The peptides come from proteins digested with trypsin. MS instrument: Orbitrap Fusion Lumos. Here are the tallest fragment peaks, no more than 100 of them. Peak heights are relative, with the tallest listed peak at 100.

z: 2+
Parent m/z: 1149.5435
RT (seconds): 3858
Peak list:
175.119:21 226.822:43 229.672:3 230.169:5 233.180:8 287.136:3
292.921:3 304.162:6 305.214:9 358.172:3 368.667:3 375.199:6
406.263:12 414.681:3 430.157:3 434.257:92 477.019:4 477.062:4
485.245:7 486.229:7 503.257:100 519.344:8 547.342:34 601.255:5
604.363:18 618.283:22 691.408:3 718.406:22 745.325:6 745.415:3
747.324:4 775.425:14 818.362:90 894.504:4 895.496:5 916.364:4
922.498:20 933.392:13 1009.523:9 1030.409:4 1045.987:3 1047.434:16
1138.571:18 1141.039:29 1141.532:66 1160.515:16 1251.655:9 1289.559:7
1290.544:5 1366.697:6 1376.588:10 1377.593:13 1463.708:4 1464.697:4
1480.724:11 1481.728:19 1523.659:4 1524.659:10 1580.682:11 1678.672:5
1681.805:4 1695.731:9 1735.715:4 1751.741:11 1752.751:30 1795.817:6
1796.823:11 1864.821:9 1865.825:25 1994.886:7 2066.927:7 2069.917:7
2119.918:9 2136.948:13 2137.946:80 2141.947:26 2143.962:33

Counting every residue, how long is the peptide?
18 amino acid residues.

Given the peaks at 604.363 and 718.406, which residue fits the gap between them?
With a residue mass of 114.043, asparagine (N) matches the gap of 114.043.

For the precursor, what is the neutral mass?
Taking the proton mass 1.00728 off the m/z and then multiplying by 2 gives 2297.072 Da.

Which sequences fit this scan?
* (tmtpro)-EIGNGFSELNDAEDQAER [0.99]

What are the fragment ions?
- 175.119: y1
- 287.136: y2-NH3
- 304.162: y2
- 305.214: tag ion
- 358.172: y3-NH3
- 375.199: y3
- 406.263: a1
- 430.157: internal-NDAE
- 434.257: b1
- 485.245: y4-H2O
- 486.229: y4-NH3
- 503.257: y4
- 519.344: a2
- 547.342: b2
- 601.255: y5-NH3
- 604.363: b3
- 618.283: y5
- 718.406: b4
- 747.324: y6
- 775.425: b5
- 818.362: y7
- 894.504: a6
- 916.364: y8-NH3
- 922.498: b6
- 933.392: y8
- 1009.523: b7
- 1030.409: y9-NH3
- 1047.434: y9
- 1138.571: b8
- 1141.039: prec-NH3²⁺
- 1141.532: prec-NH3²⁺ M+1
- 1160.515: y10
- 1251.655: b9
- 1289.559: y11
- 1376.588: y12
- 1377.593: y12 M+1
- 1463.708: b11-NH3
- 1480.724: b11
- 1481.728: b11 M+1
- 1523.659: y13
- 1580.682: y14
- 1751.741: y16
- 1795.817: b14
- 1796.823: b14 M+1
- 1864.821: y17

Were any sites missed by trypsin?
Missed sites: 0.